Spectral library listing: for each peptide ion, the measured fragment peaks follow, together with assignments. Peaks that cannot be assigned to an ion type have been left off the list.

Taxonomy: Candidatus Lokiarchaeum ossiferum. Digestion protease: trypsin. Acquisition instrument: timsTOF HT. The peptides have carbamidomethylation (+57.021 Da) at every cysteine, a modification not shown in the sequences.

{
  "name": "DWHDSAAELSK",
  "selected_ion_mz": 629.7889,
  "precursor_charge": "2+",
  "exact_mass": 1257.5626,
  "moz": [479.236, 554.203, 572.277, 620.777, 641.228, 705.380, 820.406, 912.348],
  "h": [100, 13, 47, 25, 12, 5, 9, 50],
  "label": ["y9(2+)", "b4", "y10(2+)", "p-H2O(2+)", "b5", "y7", "y8", "b8"]
}
How sure: confident